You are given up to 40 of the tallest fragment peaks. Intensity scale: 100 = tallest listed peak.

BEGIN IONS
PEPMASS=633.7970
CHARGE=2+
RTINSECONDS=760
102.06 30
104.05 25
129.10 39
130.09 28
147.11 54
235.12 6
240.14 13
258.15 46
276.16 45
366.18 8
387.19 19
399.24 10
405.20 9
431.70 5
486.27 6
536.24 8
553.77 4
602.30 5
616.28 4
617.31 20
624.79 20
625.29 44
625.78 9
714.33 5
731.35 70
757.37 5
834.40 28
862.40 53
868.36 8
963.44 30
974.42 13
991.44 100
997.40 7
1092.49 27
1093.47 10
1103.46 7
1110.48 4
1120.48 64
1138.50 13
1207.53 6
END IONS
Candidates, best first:
- RIESMNMEEK - 99%
Chemical formula: C50H87N15O19S2
Calculated mass: 1265.5744 Da
Mass error: +4.0 ppm
Matched intensity: 92%
Cleavages seen: 9 of 9
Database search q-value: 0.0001
Residues whose order the peaks leave open: none
Annotated peaks:
| m/z | ion |
|---|---|
| 147.11 | y1 |
| 276.16 | y2 |
| 405.20 | y3 |
| 536.24 | y4 |
| 868.36 | y7 |
| 997.40 | y8 |
| 1110.48 | y9 |
| 399.24 | b3 |
| 486.27 | b4 |
| 617.31 | b5 |
| 731.35 | b6 |
| 366.18 | b6++ |
| 862.40 | b7 |
| 431.70 | b7++ |
| 991.44 | b8 |
| 1120.48 | b9 |
| 129.10 | y1-H2O |
| 130.09 | y1-NH3 |
| 258.15 | y2-H2O |
| 387.19 | y3-H2O |
| 714.33 | b6-NH3 |
| 974.42 | b8-NH3 |
| 1103.46 | b9-NH3 |
| 834.40 | a7 |
| 963.44 | a8 |
| 1092.49 | a9 |
| 624.79 | prec-H2O++ |
| 625.29 | prec-NH3++ |
| 102.06 | imm. E |
| 104.05 | imm. M |

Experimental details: The origin of the sample is Desulfofundulus sp. TPOSR. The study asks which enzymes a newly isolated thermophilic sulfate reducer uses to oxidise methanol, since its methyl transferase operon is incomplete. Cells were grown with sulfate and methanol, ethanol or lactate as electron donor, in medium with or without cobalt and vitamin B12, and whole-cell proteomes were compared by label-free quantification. Sample details: strain: TPOSR (DSM 110707); genome: GCF_011393055.1; material: cells; treatment: lactate (20 mM) as electron donor; time: mid-exponential phase. For digestion, trypsin was used. Fragmentation by HCD; spectra measured on Orbitrap Exploris 480.